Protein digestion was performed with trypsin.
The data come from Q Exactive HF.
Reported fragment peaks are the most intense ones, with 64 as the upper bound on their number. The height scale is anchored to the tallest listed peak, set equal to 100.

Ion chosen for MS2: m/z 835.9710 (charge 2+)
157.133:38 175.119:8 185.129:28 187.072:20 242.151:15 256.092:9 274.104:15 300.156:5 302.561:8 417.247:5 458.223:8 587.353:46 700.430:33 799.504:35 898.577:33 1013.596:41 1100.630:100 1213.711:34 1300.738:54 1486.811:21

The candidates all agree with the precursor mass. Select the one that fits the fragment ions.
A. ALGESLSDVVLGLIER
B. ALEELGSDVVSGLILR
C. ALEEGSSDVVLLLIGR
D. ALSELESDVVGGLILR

(A)
The b and y ions that match come to 14 for A, 3 for B, 3 for C and 3 for D.

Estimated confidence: 0.99
Matched peaks:
157.133  a2
175.119  y1
185.129  b2
187.072  GE internal
242.151  b3
256.092  GES-H2O internal
274.104  GES internal
300.156  LGE internal
417.247  y3
458.223  b5
587.353  y5
700.430  y6
799.504  y7
898.577  y8
1013.596  y9
1100.630  y10
1213.711  y11
1300.738  y12
1486.811  y14